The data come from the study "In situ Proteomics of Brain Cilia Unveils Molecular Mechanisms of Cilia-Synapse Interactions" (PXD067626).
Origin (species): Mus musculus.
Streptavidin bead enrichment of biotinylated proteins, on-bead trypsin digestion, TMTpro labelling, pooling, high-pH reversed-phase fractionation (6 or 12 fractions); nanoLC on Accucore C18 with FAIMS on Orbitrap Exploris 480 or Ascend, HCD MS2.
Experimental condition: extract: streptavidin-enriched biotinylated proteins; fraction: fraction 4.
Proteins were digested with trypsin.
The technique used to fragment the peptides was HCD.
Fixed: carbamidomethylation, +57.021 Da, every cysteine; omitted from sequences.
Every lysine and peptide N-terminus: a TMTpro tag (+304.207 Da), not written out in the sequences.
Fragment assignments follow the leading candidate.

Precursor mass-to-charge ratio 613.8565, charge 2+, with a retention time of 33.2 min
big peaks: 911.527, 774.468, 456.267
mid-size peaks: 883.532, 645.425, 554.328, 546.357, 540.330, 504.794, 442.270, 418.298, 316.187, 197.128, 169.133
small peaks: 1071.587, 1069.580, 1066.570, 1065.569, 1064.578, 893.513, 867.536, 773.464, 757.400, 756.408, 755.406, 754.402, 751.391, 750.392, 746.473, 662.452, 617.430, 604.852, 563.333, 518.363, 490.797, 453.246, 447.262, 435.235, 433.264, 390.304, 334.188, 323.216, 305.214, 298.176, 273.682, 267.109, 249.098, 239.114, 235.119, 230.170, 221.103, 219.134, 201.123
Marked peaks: y2 = 219.134, y3 = 316.187, y4 = 453.246, b1 = 418.298, b2 = 546.357, b3 = 645.425, b4 = 774.468, b5 = 911.527, b5 2+ = 456.267, b6 2+ = 504.794, b7 2+ = 554.328, y2-H2O = 201.123, y3-H2O = 298.176, y4-H2O = 435.235, b5-H2O = 893.513, b5-H2O 2+ = 447.262, a1 = 390.304, a2 = 518.363, a3 = 617.430, a4 = 746.473, a5 = 883.532, prec-H2O 2+ = 604.852, int. PV-CO = 169.133, int. PV = 197.128, int. HP = 235.119, int. EH-CO = 239.114, int. EH-H2O = 249.098, int. EH = 267.109, int. HPV = 334.188, whole tag = 305.214
ID: LQVEHPVT
Match probability: 99%
Modified residues: only the fixed ones
Formula: C49[13C]7H92N12[15N]2O16
Monoisotopic mass: 1225.6991 Da
Precursor error: -0.6 ppm
Intensity explained: 87%
Observed mass: 1225.698 Da
Order not fixed by the main ion series: none